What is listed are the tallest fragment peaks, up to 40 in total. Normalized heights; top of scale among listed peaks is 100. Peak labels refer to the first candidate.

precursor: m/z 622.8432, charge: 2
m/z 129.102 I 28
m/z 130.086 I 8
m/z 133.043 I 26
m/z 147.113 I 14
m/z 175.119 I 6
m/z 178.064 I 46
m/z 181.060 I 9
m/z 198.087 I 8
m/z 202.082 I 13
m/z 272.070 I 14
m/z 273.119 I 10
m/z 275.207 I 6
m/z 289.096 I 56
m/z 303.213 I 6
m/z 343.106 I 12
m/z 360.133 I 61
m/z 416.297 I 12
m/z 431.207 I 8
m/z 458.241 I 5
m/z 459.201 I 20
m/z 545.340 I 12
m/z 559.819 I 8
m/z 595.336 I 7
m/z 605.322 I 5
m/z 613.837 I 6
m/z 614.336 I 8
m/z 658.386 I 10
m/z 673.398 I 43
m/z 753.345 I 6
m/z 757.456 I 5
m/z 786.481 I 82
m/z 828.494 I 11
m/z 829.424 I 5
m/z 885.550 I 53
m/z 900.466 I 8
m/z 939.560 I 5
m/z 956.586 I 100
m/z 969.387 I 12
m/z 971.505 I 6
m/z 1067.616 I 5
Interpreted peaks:
y1+ +K	147.113
y2+ +R	303.213
y3+ +L	416.297
y4+ +E	545.340
y5+ +Q	673.398
y6+ +I	786.481
y7+ +V	885.550
y8+ +A	956.586
b2+ +C[Carbamidomethyl]Q	289.096
b3+ +A	360.133
b4+ +V	459.201
y1-H2O+	129.102
y1-NH3+	130.086
y8-NH3+	939.560
y9-NH3+	1067.616
b2-NH3+	272.070
b3-NH3+	343.106
a1+	133.043
a4+	431.207
precursor-H2O++	613.837
precursor-H2O++ iso1	614.336
Putative IDs: {"C[Carbamidomethyl]QAVIQELRK": "confident, 99%"}
Molecular formula: C52H93N17O16S | Calculated monoisotopic mass: 1243.6707 Da | Precursor mass error: +0.9 ppm | Explained intensity: 76% | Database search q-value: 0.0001 | Protein: Cx9C motif-containing protein 4 (CMC4, P56277) | Location: 28-37 | Stretches of unproven order: C1-Q2

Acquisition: The sample was prepared from Homo sapiens. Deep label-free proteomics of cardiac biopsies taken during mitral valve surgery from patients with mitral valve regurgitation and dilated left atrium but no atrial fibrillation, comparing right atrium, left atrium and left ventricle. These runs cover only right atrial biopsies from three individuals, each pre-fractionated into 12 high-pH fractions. Experimental condition: material: right atrium biopsy; clinical group: mitral valve regurgitation; fraction: 8. The enzyme used for digestion was trypsin. The measurements used Q Exactive as the mass spectrometer and HCD for fragmentation.